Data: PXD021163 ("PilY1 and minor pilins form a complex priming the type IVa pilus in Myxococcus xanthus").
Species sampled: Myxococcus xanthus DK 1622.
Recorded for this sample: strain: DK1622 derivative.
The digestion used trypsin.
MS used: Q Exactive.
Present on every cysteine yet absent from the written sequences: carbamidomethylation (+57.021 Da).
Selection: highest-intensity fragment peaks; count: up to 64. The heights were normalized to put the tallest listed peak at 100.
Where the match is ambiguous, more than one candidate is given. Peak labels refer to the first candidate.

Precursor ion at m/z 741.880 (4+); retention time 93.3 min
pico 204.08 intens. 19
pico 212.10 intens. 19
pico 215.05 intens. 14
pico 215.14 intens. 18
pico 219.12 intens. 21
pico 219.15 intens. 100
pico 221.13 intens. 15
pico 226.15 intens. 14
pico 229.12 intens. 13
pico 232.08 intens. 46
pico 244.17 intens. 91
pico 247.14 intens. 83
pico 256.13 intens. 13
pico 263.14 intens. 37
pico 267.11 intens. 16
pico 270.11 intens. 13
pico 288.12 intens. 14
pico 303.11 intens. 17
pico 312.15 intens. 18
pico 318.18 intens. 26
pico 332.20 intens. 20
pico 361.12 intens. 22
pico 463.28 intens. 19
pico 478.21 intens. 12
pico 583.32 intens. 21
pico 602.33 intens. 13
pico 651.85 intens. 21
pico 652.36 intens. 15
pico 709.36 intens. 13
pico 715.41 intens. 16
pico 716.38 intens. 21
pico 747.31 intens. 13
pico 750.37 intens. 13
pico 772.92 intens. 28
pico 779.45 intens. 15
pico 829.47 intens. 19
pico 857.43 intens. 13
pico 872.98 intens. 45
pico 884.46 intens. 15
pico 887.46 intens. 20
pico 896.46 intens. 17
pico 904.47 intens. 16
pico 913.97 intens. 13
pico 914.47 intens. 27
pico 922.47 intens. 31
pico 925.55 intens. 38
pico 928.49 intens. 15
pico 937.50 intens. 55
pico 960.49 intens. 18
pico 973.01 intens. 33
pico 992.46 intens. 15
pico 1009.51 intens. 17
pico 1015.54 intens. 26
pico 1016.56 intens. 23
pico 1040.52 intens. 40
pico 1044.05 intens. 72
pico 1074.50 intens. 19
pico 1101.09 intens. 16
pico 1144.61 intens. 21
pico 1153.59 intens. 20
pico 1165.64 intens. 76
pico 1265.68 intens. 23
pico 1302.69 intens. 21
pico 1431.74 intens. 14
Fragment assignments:
  244.17 y2
  884.46 y8
  1165.64 y11
  583.32 y11^2
  1302.69 y12
  651.85 y12^2
  1431.74 y13
  772.92 y14^2
  829.47 y15^2
  872.98 y16^2
  937.50 y17^2
  1015.54 y19^2
  1044.05 y20^2
  247.14 b2
  318.18 b3
  478.21 b4
  992.46 b10
  226.15 y2-H2O
  928.49 y17-H2O^2
  747.31 b7-H2O
  219.15 a2
  204.08 int(AC-CO)
  219.12 int(FA)
  229.12 int(VE)
  232.08 int(AC)
  267.11 int(EH)
  270.11 int(AES-H2O)
  288.12 int(AES)
  303.11 int(ACA)
  361.12 int(CAE)
Interpretation: VFACAESLGGVESLIEHPAIMTHASIPK (near certain)
Modified residues: only the fixed ones
Chemical formula: C131H210N34O40S2
Calculated mass: 2963.4885 Da
Intensity explained: 58%
Backbone bonds with an ion: 15 of 27
Taxon: Myxococcus xanthus
Measured neutral mass: 2963.491 Da